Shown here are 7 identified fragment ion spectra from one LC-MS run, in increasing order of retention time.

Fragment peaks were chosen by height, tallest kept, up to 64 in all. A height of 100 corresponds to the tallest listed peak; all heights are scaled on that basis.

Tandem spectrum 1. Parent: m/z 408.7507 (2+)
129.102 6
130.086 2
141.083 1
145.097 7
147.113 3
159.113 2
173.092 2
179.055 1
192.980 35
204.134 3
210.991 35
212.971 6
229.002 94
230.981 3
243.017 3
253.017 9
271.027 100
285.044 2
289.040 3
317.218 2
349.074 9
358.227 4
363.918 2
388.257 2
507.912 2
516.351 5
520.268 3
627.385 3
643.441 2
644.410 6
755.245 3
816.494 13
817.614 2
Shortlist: {"TAQKAIGK": "strong"}
Molecular formula: C35H65N11O11 | Theoretical neutral mass: 815.4865 Da | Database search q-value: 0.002 | Taxon: Homo sapiens
Fragment matches:
147.113,y1 +K
204.134,y2 +G
317.218,y3 +I
388.257,y4 +A
516.351,y5 +K
644.410,y6 +Q
358.227,y7^2+ +A
173.092,b2 +TA
129.102,y1-H2O
130.086,y1-NH3
627.385,y6-NH3
145.097,a2
816.494,p

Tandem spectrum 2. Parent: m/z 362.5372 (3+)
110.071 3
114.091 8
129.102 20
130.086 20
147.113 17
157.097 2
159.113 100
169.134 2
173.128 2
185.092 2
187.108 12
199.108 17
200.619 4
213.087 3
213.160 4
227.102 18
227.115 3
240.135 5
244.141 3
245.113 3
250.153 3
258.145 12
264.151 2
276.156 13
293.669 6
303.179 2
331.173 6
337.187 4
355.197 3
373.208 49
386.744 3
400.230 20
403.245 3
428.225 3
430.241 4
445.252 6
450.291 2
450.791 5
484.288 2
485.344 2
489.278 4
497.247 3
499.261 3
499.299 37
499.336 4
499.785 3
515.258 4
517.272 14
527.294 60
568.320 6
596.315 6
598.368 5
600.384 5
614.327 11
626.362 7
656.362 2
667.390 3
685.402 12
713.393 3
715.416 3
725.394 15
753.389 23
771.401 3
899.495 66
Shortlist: {"SVSRSPVPEK": "very strong"}
Molecular formula: C46H80N14O16 | Theoretical neutral mass: 1084.5877 Da | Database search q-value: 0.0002 | Taxon: Homo sapiens
Fragment matches:
147.113,y1 +K
276.156,y2 +E
373.208,y3 +P
656.362,y6 +SPV
899.495,y8 +SR
499.785,y9^2+ +V
187.108,b2 +SV
430.241,b4 +SR
517.272,b5 +S
614.327,b6 +P
713.393,b7 +V
129.102,y1-H2O
130.086,y1-NH3
258.145,y2-H2O
355.197,y3-H2O
499.261,b5-H2O
596.315,b6-H2O
159.113,a2
489.278,a5
685.402,a7
157.097,internal SP-CO
185.092,internal SP
199.108,internal PE-CO
227.102,internal PE
244.141,internal SR
331.173,internal SRS
428.225,internal SRSP

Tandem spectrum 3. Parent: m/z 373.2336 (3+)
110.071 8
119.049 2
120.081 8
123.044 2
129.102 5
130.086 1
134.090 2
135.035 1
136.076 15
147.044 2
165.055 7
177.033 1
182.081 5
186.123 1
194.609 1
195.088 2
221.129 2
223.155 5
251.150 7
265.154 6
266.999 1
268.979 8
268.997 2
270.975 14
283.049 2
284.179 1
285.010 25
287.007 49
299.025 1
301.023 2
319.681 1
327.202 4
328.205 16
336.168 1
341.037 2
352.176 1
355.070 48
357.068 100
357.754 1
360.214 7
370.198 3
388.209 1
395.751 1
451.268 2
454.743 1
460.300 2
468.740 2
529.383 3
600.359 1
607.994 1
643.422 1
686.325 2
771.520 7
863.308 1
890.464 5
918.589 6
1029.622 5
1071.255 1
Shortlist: {"AQFGGKILRK": "strong"}
Molecular formula: C51H88N16O12 | Theoretical neutral mass: 1116.6768 Da | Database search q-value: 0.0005 | Taxon: Homo sapiens
Fragment matches:
529.383,y4
357.754,y6^2+ +GK
771.520,y7 +G
918.589,y8 +F
129.102,y1-H2O
130.086,y1-NH3
1029.622,y9-NH3
120.081,imm. F

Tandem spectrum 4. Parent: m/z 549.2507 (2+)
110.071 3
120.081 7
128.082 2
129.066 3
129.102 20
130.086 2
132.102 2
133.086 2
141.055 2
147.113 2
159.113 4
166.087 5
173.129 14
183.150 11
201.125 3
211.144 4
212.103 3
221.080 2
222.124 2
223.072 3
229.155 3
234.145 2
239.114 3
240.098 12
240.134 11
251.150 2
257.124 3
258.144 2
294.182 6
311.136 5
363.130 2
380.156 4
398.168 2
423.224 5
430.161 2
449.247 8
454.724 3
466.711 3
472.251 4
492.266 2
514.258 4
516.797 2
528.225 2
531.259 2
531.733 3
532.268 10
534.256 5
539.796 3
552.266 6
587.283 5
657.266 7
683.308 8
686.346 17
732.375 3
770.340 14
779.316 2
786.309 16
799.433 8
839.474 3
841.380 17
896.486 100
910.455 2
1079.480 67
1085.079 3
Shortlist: {"QQASMEEKF": "very strong"}
Molecular formula: C46H72N12O17S | Theoretical neutral mass: 1096.4859 Da | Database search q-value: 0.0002 | Taxon: Homo sapiens
Fragment matches:
166.087,y1 +F
294.182,y2 +K
423.224,y3 +E
552.266,y4 +E
683.308,y5 +M
770.340,y6 +S
841.380,y7 +A
257.124,b2 +QQ
466.711,b8^2+
534.256,y4-H2O
239.114,b2-H2O
240.098,b2-NH3
311.136,b3-NH3
398.168,b4-NH3
528.225,b5-H2O
657.266,b6-H2O
786.309,b7-H2O
120.081,imm. F
Probably mixed in: SLPLVDTHSK (2+), giving y1 147.113, b2 201.125, y2 234.145, y4 472.251, y5 587.283, y6 686.346, y7 799.433, y8 896.486

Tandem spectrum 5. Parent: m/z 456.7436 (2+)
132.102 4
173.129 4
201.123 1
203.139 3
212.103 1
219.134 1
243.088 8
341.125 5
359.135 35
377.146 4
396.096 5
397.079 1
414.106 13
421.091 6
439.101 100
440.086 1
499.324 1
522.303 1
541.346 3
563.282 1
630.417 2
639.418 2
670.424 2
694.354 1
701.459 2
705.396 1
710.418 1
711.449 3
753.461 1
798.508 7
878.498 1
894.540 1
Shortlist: {"HTIGIGDSI": "strong"}
Molecular formula: C39H65N11O14 | Theoretical neutral mass: 911.4712 Da | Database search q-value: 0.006 | Taxon: Homo sapiens
Fragment matches:
132.102,y1 +I
219.134,y2 +S
522.303,b5
694.354,b7 +GD
201.123,y2-H2O
Probably mixed in: NPASKVIAL (2+), giving y2 203.139, b2 212.103, y6 630.417, y7 701.459, b7 710.418, y8 798.508

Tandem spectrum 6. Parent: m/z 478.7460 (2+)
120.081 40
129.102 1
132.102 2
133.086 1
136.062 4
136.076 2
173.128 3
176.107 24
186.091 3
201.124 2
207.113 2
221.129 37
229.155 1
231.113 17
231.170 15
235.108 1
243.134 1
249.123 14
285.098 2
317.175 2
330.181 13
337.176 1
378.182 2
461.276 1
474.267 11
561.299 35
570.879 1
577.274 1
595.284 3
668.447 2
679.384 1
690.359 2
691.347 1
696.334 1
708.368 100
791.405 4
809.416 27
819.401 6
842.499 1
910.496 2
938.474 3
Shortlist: {"FTFSGREL": "very strong"}
Molecular formula: C44H65N11O13 | Theoretical neutral mass: 955.4763 Da | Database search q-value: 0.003 | Taxon: Homo sapiens
Fragment matches:
132.102,y1 +L
474.267,y4 +GRE
561.299,y5 +S
708.368,y6 +F
809.416,y7 +T
249.123,b2 +FT
243.134,y2-H2O
690.359,y6-H2O
691.347,y6-NH3
791.405,y7-H2O
231.113,b2-H2O
378.182,b3-H2O
221.129,a2
207.113,internal FS-CO
235.108,internal FS
120.081,imm. F

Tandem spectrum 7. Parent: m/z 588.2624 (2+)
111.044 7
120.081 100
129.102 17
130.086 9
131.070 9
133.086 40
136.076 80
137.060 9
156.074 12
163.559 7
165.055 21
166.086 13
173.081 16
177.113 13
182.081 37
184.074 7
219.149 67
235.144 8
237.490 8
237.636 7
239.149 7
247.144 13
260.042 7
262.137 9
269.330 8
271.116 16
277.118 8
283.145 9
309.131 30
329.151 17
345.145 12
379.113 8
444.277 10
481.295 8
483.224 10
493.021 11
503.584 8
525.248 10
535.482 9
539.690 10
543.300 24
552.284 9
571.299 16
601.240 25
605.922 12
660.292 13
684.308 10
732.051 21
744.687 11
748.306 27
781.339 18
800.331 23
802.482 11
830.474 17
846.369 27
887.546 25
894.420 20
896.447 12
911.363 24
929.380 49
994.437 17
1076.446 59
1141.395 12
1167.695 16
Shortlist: {"VFEGNHYFY": "very strong"}
Molecular formula: C58H70N12O15 | Theoretical neutral mass: 1174.5084 Da | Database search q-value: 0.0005 | Taxon: Homo sapiens
Fragment matches:
182.081,y1 +Y
329.151,y2 +F
800.331,y6
929.380,y7 +E
1076.446,y8 +F
247.144,b2 +VF
684.308,b6
994.437,b8 +YF
911.363,y7-H2O
219.149,a2
277.118,internal FE
309.131,internal GNH
120.081,imm. F
136.076,imm. Y

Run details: Sample origin: Homo sapiens. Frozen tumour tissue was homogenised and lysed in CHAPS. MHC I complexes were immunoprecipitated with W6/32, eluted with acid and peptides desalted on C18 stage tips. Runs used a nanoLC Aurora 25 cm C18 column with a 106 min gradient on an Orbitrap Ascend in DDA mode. Recorded for this sample: material: primary tumor tissue (colon); clinical group: gastrointestinal stromal tumor; extract: HLA class I peptides (W6/32 immunoprecipitation). Digestion enzyme: none used. Instrument = Orbitrap Ascend.